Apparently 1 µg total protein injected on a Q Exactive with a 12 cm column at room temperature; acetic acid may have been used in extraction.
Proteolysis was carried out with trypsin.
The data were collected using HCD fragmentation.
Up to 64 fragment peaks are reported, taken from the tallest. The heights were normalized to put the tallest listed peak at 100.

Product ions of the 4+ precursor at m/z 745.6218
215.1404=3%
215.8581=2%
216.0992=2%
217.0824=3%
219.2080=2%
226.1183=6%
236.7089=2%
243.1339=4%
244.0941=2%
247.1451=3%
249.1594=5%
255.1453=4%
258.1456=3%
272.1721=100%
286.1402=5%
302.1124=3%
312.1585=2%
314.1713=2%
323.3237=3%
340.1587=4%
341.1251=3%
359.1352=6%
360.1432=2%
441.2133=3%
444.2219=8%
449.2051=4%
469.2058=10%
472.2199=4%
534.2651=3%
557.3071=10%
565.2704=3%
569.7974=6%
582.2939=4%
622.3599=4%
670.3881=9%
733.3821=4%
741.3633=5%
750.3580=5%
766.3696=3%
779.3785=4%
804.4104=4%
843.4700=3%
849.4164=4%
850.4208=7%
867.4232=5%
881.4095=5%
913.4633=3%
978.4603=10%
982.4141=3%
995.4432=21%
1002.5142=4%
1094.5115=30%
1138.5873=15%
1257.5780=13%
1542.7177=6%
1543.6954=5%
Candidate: DTLADHLDNVYLGDWLPQNELLGDPR (99%)
Monoisotopic mass: 2978.4410 Da; Mass error: +5.7 ppm; Share of listed intensity explained: 72%; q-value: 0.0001; Observed mass: 2978.458 Da; Order taken from the database: D1-T2, L3-L7, L12-D14, W15-L16, P17-E20, G23-D24, P25-R26
Fragment matches: int TL at 215.1404 | int NE-CO at 216.0992 | b2+ at 217.0824 | int PQ at 226.1183 | int EL at 243.1339 | int NE at 244.0941 | y2-NH3+ at 255.1453 | y2+ at 272.1721 | int LGD at 286.1402 | int DW at 302.1124 | b3-H2O+ at 312.1585 | int GDW at 359.1352 | y4+ at 444.2219 | int YLGD at 449.2051 | int PQNE at 469.2058 | int LGDW at 472.2199 | y5+ at 557.3071 | y10++ at 569.7974 | y6+ at 670.3881 | precursor-NH3++++ at 741.3633 | b7+ at 766.3696 | b8+ at 881.4095 | b9+ at 995.4432 | b10+ at 1094.5115 | y10+ at 1138.5873 | b11+ at 1257.5780 | b14+ at 1542.7177